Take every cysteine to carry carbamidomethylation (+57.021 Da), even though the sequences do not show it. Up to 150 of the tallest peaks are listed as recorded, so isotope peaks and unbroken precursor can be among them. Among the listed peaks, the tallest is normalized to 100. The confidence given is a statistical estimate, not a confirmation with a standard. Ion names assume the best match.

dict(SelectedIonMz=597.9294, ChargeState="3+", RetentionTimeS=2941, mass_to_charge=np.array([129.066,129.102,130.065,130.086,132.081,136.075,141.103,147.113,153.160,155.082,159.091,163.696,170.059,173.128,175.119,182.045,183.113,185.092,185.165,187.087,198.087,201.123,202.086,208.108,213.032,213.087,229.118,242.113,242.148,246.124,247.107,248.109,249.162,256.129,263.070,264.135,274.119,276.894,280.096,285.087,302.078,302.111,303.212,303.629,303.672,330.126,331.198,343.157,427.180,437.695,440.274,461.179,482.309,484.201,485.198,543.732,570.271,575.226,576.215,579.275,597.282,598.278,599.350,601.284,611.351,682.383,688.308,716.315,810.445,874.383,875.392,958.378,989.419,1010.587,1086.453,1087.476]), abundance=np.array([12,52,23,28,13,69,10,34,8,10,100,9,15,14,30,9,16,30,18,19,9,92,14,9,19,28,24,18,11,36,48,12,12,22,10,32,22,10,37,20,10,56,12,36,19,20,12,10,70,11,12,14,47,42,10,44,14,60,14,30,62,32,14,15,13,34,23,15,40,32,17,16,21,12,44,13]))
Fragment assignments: 147.113: y(1)+ | 601.284: y(4)+ | 716.315: y(5)+ | 874.383: y(7)+ | 437.695: y(7)++ | 989.419: y(8)+ | 1086.453: y(9)+ | 543.732: y(9)++ | 129.102: y(1)-H2O+ | 130.086: y(1)-NH3+ | 274.119: b(2)-H2O+ | 461.179: b(3)-NH3+ | 575.226: b(4)-H2O+ | 576.215: b(4)-NH3+ | 688.308: b(5)-H2O+ | 958.378: b(8)-NH3+ | 264.135: a(2)+ | 136.075: imm(Y) | 159.091: imm(W) | 875.392: y(7)+ iso1
Plausible peptides:
1. QYWDIPDGTDCHR(cit)K (weak)
Measured neutral mass: 1790.766 Da

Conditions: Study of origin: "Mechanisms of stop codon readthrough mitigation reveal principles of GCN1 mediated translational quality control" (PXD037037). The study covers Caenorhabditis elegans and Homo sapiens. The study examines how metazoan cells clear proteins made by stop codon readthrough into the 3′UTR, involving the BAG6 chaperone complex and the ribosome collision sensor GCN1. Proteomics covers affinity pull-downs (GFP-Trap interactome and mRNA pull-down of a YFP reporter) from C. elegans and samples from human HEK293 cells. Protease: trypsin. The instrument in this experiment was Q Exactive HF; ions were fragmented by HCD.